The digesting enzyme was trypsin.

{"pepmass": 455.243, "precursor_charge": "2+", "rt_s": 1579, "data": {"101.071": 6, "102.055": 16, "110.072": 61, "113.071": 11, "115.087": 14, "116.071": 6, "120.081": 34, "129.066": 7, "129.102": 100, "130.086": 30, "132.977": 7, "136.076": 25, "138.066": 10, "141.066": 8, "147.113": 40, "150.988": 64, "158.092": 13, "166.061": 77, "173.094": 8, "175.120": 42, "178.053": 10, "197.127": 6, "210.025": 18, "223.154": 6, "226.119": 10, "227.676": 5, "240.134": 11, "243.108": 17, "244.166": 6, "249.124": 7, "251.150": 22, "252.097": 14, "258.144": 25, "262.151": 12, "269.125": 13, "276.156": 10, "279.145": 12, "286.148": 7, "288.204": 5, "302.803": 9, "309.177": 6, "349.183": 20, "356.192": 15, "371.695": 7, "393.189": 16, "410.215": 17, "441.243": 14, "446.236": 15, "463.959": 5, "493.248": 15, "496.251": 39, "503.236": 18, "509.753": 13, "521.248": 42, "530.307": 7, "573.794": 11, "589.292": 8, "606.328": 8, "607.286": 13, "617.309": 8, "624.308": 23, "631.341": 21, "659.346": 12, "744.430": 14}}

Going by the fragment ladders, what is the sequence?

The precursor appears at m/z 455.243 with charge 2+; its neutral mass is 908.471 Da.

With water plus a proton (19.018) as the starting point, the y ladder from the C-terminus reads:
y1 147.113: +128.095 = K
y2 276.156: +129.043 = E
y(n) 631.341: +355.185 = an unread stretch
y(n) 744.430: +113.089 = L/I
From the final y ion to the whole peptide (MH+): 165.05 = H with the terminal +27.99

b series, N-terminal residue first, counted from a proton (1.007):
b1 166.061: +165.054 = H with the terminal +27.99
b2 279.145: +113.084 = L/I
b3 393.189: +114.044 = N
b4 521.248: +128.059 = Q
Delta mass, final b ion to full peptide (MH+ minus water): 370.22 = an unread stretch

Joining the ladders at b 521.248 and y 276.156: 113.08 = L/I

The matching sequence is (fo)-HINQLEK, which has a calculated mass of 908.472 Da. The ladders do not distinguish L from I.

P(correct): 90%
Peak identities: 101.071 -> Q immonium | 102.055 -> E immonium | 110.072 -> H immonium | 129.102 -> y1-H2O | 130.086 -> y1-NH3 | 138.066 -> a1 | 147.113 -> y1 | 166.061 -> b1 | 251.150 -> a2 | 258.144 -> y2-H2O | 276.156 -> y2 | 279.145 -> b2 | 356.192 -> int. INQ | 393.189 -> b3 | 446.236 -> precursor-H2O^2 | 503.236 -> b4-H2O | 521.248 -> b4 | 617.309 -> b5-NH3 | 631.341 -> y5 | 744.430 -> y6